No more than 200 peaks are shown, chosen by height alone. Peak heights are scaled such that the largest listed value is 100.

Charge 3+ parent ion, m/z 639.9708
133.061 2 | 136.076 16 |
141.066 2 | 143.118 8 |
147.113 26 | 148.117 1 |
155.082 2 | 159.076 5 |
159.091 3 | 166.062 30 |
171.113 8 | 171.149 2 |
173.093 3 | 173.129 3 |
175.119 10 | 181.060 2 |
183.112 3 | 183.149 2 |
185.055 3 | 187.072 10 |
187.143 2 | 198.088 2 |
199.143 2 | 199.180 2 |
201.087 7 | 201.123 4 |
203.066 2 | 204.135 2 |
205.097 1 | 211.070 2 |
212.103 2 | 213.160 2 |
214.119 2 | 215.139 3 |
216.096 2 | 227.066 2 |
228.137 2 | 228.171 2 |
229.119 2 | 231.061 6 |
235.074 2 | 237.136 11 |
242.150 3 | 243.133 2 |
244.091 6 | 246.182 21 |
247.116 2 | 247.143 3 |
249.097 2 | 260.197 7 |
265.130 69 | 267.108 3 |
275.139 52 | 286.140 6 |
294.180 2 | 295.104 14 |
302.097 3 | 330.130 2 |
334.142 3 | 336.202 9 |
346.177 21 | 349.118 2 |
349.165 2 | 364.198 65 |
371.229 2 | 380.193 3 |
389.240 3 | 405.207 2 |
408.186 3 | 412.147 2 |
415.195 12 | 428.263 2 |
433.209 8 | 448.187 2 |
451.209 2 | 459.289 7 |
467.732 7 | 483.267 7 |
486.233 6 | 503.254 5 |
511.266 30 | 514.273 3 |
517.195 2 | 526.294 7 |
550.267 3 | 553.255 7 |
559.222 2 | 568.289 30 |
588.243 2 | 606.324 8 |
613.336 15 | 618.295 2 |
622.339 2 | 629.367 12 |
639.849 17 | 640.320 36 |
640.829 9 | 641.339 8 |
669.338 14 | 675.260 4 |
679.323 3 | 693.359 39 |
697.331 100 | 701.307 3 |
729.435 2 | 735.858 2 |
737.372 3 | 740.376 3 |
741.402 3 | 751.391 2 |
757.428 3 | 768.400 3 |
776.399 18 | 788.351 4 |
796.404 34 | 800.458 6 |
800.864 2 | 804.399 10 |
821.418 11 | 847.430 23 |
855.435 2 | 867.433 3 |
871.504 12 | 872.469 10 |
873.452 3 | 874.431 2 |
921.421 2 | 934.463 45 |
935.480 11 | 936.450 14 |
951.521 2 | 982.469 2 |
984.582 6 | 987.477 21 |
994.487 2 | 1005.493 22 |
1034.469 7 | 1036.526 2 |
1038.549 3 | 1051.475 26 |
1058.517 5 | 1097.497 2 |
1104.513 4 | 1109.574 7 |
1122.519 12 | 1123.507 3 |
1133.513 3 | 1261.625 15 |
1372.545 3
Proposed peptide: [+27.9949]-HVVFGEVADDQSM[+15.9949]NVVK (90%)
Modifications: formylation on the N-terminus and oxidation on M13 | Matched intensity: 55% | Bonds covered: 16 of 16 | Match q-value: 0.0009 | Protein's organism: Sordaria macrospora | Stretches of unproven order: none
Peak labels:
143.118: int(VA-CO)
147.113: y1
148.117: y1 M+1
159.076: int(GE-CO)
166.062: b1
171.113: int(VA)
171.149: int(VV-CO)
173.129: y3 2+
187.072: int(GE)
198.088: int(QS-H2O)
199.143: int(VV)
201.123: int(EV-CO)
203.066: int(DD-CO)
205.097: int(FG)
214.119: int(NV)
216.096: int(QS)
228.171: y2-H2O
229.119: int(EV)
231.061: int(DD)
235.074: int(SM[+15.9949])
237.136: a2
244.091: int(DQ)
246.182: y2
247.116: b2-H2O
247.143: int(VF)
265.130: b2
286.140: int(GEV)
302.097: int(ADD)
334.142: int(FGE)
336.202: a3
349.118: int(SM[+15.9949]N)
349.165: b6 2+
364.198: b3
433.209: int(VFGE)
448.187: int(SM[+15.9949]NV)
459.289: y4
511.266: b4
568.289: b5
606.324: y5
629.367: y6-CH4SO
669.338: a6
679.323: b6-H2O
693.359: y6
697.331: b6
768.400: a7
796.404: b7
804.399: y7-NH3
821.418: y7
867.433: b8
936.450: y8
982.469: b9
987.477: y9-CH4SO
1051.475: y9
1058.517: y10-CH4SO
1097.497: b10
1104.513: y10-H2O
1122.519: y10

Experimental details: This sample is of Sordaria macrospora origin. The sample: material: mycelium; medium: biomalt maize medium (BMM), liquid; time: 3 days growth; extract: anti-TagRFP-T pulldown, in-gel tryptic digest. Cleavage enzyme: trypsin. MS used: Q Exactive HF. Fragments with a clear isotope pattern were recalculated as singly charged ions.